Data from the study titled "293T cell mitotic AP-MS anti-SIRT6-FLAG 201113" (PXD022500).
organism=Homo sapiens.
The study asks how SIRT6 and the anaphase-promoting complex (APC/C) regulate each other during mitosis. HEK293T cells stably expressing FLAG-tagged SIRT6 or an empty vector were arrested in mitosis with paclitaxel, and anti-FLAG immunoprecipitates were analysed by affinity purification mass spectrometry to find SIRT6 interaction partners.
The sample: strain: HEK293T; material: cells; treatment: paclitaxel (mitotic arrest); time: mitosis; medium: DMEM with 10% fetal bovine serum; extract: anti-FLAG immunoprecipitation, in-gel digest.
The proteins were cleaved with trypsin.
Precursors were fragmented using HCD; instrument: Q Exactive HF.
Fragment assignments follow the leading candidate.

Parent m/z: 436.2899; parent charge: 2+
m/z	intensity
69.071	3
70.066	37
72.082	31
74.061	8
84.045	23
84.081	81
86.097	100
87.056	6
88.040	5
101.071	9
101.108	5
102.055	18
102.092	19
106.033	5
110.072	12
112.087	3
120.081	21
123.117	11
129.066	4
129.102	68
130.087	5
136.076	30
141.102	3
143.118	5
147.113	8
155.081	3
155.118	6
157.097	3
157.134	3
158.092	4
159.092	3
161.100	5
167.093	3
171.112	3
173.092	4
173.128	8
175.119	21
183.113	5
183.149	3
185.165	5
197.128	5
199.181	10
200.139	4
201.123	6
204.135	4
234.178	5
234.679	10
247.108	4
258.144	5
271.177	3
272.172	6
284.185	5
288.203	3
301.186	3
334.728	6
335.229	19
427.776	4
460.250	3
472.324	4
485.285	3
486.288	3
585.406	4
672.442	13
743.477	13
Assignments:
- 175.119: y1 +R
- 288.203: y2 +I
- 472.324: y4 +AL
- 585.406: y5 +L
- 672.442: y6 +S
- 743.477: y7 +A
- 200.139: b2 +KA
- 158.092: y1-NH3
- 271.177: y2-NH3
- 183.113: b2-NH3
- 101.108: a1
- 427.776: p-NH3²⁺
- 84.081: Imm-K-NH3
- 86.097: Imm-L/I
- 112.087: Imm-R-NH3
Putative peptide: KASLALIR (almost certain, 99%)
PTMs: none; Precursor error: +0.2 ppm; Share of listed intensity explained: 36%; Bond coverage: 6 of 7; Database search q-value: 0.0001; Source protein: E3 ubiquitin-protein ligase HECTD1 (HECTD1, Q9ULT8); Position in protein: 542-549; Protein's organism: Homo sapiens; Neutral mass: 870.565 Da; Residues the ladder does not order: A5-L6